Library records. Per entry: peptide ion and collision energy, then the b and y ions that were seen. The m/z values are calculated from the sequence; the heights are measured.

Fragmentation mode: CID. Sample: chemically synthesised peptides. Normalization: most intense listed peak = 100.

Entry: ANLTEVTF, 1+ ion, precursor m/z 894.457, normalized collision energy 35
400.219 6 b4
495.245 7 y4
529.262 19 b5
596.293 5 y5
628.330 96 b6
709.377 3 y6
729.378 100 b7
823.420 1 y7

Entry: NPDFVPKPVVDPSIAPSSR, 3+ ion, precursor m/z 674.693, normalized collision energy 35
212.103 4 b2
223.622 1 y4++
327.130 3 b3
349.183 1 y3
407.725 74 y8++
446.236 57 y4
448.237 2 b8++
465.238 16 y9++
474.198 19 b4
497.771 2 b9++
514.772 1 y10++
517.273 60 y5
547.306 10 b10++
573.267 49 b5
604.819 39 b11++
612.833 13 y12++
630.357 25 y6
653.346 12 b12++
696.862 6 b13++
717.389 19 y7
725.407 72 y14++
753.404 11 b14++
774.941 49 y15++
788.922 20 b15++
798.414 2 b7
814.442 74 y8
848.475 100 y16++
895.467 2 b8
905.989 36 y17++
929.469 12 y9
954.515 1 y18++
994.536 5 b9
1028.537 3 y10
1093.604 15 b10
1208.631 25 b11
1224.658 6 y12

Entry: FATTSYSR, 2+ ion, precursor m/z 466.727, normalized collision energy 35
219.113 41 b2
320.160 18 b3
357.674 12 y6++
425.214 18 y3
512.246 24 y4
613.294 24 y5
714.342 100 y6

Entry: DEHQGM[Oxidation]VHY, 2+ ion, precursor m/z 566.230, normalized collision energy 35
245.077 1 b2
319.140 14 y2
382.136 16 b3
418.208 7 y3
444.195 100 y7++
475.693 48 b8++
508.716 26 y8++
510.194 16 b4
622.265 32 y5
714.251 7 b6
750.324 16 y6
813.320 20 b7
887.383 4 y7
950.378 2 b8

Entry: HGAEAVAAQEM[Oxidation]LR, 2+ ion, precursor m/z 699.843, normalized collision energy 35
266.125 7 b3
283.140 2 b6++
288.203 3 y2
382.192 1 y6++
395.167 21 b4
417.711 1 y7++
435.238 7 y3
466.204 24 b5
467.245 7 y8++
556.245 2 b11++
564.281 13 y4
565.273 62 b6
567.285 5 y10++
612.788 2 b12++
631.314 2 y12++
636.310 38 b7
692.340 13 y5
707.347 6 b8
763.377 49 y6
834.414 100 y7
835.406 42 b9
933.482 46 y8
964.448 9 b10
1004.519 36 y9
1111.484 3 b11
1133.562 26 y10
1204.599 31 y11
1224.568 8 b12
1261.620 30 y12

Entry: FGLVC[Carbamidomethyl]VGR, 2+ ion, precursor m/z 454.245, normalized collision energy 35
175.119 2 y1
205.097 17 b2
232.140 11 y2
295.658 2 y5++
318.181 39 b3
331.209 13 y3
352.200 22 y6++
380.710 1 y7++
417.250 28 b4
491.239 100 y4
577.280 5 b5
590.308 76 y5
676.349 6 b6
703.392 18 y6
733.370 2 b7
760.413 13 y7

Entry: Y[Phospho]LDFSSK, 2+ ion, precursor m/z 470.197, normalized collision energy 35
147.113 1 y1
234.145 5 y2
321.177 18 y3
357.121 43 b2
583.272 100 y5
619.216 6 b4
696.356 2 y6
706.248 3 b5
793.280 2 b6

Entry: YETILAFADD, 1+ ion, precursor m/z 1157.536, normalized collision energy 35
394.161 5 b3
467.177 7 y4
507.245 3 b4
538.214 8 y5
620.329 13 b5
651.298 35 y6
691.366 62 b6
838.435 98 b7
865.430 27 y8
909.472 77 b8
1024.499 100 b9